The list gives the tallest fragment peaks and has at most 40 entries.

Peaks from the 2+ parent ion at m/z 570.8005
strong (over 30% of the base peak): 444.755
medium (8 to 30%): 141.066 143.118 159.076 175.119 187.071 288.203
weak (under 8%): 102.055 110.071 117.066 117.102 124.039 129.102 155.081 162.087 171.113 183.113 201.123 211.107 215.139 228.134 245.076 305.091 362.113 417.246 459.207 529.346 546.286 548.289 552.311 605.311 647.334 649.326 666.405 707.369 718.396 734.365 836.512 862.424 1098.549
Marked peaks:
- y1, 175.12
- y2, 288.20
- y4, 529.35
- y5, 666.41
- y7, 836.51
- b2, 305.09
- b3, 362.11
- a1, 117.07
- imm. H, 110.07
Candidate peptides: {"[Carbamidomethyl]-SC[Carbamidomethyl]GLHQLLR": "90%"}
Modified residues: carbamidomethylation on the N-terminus and carbamidomethylation on C2
Calculated monoisotopic mass: 1139.5870 Da
Precursor error: -0.5 ppm
Share of listed intensity explained: 16%
Bonds covered: 6 of 8

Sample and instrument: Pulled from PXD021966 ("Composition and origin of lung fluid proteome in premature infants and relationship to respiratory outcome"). The sample is from Homo sapiens. Sample details: material: blood plasma; clinical group: intubated premature infant with lung injury. Enzyme used for proteolysis: trypsin. For these measurements the instrument was Q Exactive and fragmentation was done by HCD.